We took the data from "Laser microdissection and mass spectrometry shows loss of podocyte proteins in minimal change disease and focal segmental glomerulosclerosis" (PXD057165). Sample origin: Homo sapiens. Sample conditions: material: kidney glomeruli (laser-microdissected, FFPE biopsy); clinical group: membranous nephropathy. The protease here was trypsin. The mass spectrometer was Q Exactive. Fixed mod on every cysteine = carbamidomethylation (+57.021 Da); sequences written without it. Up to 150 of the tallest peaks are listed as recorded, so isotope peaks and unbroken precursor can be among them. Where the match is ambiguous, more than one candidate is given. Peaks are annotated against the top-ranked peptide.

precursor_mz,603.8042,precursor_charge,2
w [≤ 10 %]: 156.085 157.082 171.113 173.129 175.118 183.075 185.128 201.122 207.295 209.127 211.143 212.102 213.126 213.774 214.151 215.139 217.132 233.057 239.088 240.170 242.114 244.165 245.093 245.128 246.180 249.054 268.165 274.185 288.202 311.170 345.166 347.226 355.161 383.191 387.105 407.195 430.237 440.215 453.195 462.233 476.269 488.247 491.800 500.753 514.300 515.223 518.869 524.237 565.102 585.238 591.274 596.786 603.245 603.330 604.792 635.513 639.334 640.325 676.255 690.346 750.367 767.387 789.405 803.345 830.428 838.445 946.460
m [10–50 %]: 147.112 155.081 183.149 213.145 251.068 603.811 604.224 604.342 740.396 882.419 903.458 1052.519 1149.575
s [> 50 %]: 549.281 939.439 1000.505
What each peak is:
147.112 y1
246.180 y2
347.226 y3
476.269 y4
639.334 y5
767.387 y6
882.419 y7
939.439 y8
1052.519 y9
1149.575 y10
155.081 b2
268.165 b3
440.215 b5
311.170 y5-H2O++
750.367 y6-NH3
240.170 a3
383.191 PLGD internal
156.085 b2 isotope
Best match: GPLGDQYQ[Deamidated]TVK
Match confidence: 0.99
Mods: deamidation on Q8 | Chemical formula: C53H83N13O19 | Intensity explained: 36% | Bonds covered: 10 of 10 | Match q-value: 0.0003 | Protein match: Laminin subunit beta-2 (LAMB2, P55268) | Residues: 1704-1714 | Organism: Homo sapiens | Observed mass: 1205.594 Da | Order not fixed by the main ion series: none